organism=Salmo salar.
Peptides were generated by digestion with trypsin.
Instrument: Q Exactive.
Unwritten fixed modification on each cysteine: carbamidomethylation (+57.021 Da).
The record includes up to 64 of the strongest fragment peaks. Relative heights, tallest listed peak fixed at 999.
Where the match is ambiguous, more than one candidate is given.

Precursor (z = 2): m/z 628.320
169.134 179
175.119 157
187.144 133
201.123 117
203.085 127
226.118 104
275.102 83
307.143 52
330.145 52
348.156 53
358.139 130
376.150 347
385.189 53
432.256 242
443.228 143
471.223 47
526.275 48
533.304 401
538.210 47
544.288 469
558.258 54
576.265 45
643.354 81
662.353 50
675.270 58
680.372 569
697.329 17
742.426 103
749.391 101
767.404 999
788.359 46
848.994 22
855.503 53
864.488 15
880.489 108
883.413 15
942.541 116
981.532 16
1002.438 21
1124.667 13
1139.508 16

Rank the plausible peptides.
{"[-17.0265]-QYTLSFTGSIR": "99%"}

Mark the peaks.
y1: 175.119
int(LS): 201.123
b2: 275.102
a3: 348.156
b3-H2O: 358.139
b3: 376.150
y4: 432.256
b4-H2O: 471.223
y5: 533.304
b5-H2O: 558.258
b5: 576.265
y6: 680.372
y7-H2O: 749.391
y7: 767.404
y8: 880.489
y9: 981.532